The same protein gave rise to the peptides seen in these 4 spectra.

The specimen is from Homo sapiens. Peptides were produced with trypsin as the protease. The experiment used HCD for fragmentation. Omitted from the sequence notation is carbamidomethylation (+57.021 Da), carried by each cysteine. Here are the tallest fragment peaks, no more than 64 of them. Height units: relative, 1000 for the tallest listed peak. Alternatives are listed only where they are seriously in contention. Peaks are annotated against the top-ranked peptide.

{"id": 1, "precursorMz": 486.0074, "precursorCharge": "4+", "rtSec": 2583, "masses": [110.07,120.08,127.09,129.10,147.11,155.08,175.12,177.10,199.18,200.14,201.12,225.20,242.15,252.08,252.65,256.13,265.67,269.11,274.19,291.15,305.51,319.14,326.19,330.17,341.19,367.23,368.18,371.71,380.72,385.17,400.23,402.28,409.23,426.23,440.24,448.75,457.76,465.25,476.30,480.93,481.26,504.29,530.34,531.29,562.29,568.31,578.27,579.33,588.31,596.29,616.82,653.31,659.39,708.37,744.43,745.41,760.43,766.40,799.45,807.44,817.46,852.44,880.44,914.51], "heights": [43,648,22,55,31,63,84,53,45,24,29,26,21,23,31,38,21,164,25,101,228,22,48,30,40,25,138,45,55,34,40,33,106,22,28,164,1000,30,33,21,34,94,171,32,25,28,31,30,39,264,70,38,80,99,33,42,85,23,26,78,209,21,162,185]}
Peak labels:
110.07  immonium H
120.08  immonium F
127.09  int. PG-28
155.08  int. PG
175.12  y1
200.14  int. AK
256.13  int. PGT
265.67  y5(2+)
269.11  b2
274.19  y2
305.51  y9(3+)
319.14  int. GGGF
368.18  b3
371.71  y7-18(2+)
380.72  y7(2+)
385.17  int. PGTE
400.23  y8-18(2+)
402.28  y3
409.23  y8(2+)
448.75  y9-18(2+)
457.76  y9(2+)
465.25  int. HVLD
481.26  b4
530.34  y5
531.29  y10(2+)
588.31  y12(2+)
596.29  b5
616.82  y13(2+)
760.43  y7
766.40  b7
799.45  y8-18
817.46  y8
852.44  a9
880.44  b9
914.51  y9
Hits:
- MHVLDLGGGFPGTEGAKVR | high, 99%

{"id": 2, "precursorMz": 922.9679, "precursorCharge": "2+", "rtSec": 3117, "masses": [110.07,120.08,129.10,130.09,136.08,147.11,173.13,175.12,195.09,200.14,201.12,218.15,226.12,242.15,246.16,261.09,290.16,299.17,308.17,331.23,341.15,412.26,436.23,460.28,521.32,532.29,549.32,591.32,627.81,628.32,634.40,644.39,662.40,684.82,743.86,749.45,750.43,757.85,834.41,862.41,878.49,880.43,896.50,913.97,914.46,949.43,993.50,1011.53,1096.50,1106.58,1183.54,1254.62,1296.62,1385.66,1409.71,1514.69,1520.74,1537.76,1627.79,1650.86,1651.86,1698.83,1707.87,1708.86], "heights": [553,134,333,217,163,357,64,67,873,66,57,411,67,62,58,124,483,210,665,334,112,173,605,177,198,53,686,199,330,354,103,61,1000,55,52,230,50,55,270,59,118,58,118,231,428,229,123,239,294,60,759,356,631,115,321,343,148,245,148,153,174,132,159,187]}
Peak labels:
110.07  immonium H
120.08  immonium F
129.10  y1-18
130.09  y1-17
147.11  y1
195.09  b2
200.14  y2-18
201.12  y2-17
218.15  y2
242.15  int. IQ
261.09  int. EM
290.16  b3-18
299.17  int. GIQ
308.17  b3
331.23  y3
412.26  int. GIQL
436.23  b4
460.28  y4
521.32  a5
532.29  b5-17
549.32  b5
591.32  y5
627.81  b11(2+)
628.32  b11(2+) iso1
634.40  a6
644.39  b6-18
662.40  b6
684.82  b12-17(2+)
757.85  b13(2+)
834.41  y7
878.49  b8-18
896.50  b8
913.97  prec-18(2+)
914.46  prec-17(2+)
949.43  y8
1011.53  b9
1096.50  y9
1183.54  y10
1254.62  b11
1296.62  y11
1385.66  b12
1409.71  y12
1514.69  b13
1520.74  y13-17
1537.76  y13
1627.79  b14
1650.86  y14
1651.86  y14 iso1
1698.83  b15
1707.87  y15
1708.86  y15 iso1
Hits:
- HGIQLLSFDNEMELAK | high, 99%

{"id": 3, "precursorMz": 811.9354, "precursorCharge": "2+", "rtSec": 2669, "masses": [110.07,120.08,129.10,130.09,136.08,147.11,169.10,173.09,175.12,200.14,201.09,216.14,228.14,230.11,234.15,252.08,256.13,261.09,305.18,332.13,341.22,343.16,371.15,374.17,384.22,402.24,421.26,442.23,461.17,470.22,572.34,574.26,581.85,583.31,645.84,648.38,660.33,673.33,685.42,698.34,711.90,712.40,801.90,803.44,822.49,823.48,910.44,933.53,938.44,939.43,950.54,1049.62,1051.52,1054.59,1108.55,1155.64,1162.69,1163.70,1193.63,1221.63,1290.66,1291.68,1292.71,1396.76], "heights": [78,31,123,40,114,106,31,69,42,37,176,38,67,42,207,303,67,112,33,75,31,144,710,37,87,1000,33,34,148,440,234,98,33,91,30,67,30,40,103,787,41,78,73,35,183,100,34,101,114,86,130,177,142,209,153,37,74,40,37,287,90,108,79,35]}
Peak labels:
110.07  immonium H
129.10  y1-18
130.09  y1-17
147.11  y1
169.10  int. PA
173.09  a2
200.14  int. VQ-28
201.09  b2
216.14  y2-18
228.14  int. VQ
234.15  y2
256.13  int. PAS
261.09  int. EM
305.18  y3
332.13  b3
341.22  int. LVQ
374.17  int. MEL
384.22  y4-18
402.24  y4
421.26  int. HIGI
461.17  b4
572.34  y6
574.26  b5
581.85  y11(2+)
673.33  b6
685.42  y7
711.90  y13(2+)
822.49  y8
933.53  y9-17
938.44  b8
950.54  y9
1049.62  y10
1051.52  b9
1108.55  b10
1162.69  y11
1221.63  b11
Hits:
- AEMELVQHIGIPASK | high, 99%

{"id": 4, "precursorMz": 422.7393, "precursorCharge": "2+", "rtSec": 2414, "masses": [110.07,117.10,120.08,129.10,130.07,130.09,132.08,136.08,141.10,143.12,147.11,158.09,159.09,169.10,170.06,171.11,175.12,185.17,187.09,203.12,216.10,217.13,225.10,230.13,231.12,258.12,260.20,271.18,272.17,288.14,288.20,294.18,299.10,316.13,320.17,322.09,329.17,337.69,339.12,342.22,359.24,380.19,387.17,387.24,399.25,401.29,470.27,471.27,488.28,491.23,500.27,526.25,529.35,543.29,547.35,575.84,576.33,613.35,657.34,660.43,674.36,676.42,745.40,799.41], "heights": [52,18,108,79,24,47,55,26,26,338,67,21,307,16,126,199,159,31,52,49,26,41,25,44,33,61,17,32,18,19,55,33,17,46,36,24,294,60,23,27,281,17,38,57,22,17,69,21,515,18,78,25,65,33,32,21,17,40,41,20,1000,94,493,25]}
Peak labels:
143.12  a2
158.09  y1-17
159.09  immonium W
171.11  b2
175.12  y1
230.13  int. AW-28
258.12  int. AW
271.18  y2-17
288.14  int. WE-28
288.20  y2
316.13  int. WE
329.17  y5-17(2+)
337.69  y5(2+)
342.22  y3-17
359.24  y3
387.17  int. AWE
470.27  y4-18
488.28  y4
657.34  y5-17
674.36  y5
745.40  y6
Hits:
- VAWEALR | high, 99%

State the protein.
Antizyme inhibitor 2 (AZIN2, Q96A70).

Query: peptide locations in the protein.
AEMELVQHIGIPASK (94-108), HGIQLLSFDNEMELAK (127-142), MHVLDLGGGFPGTEGAKVR (230-248), VAWEALR (413-419).

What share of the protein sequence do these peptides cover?
Residue count: 57 covered of 460 total (12%).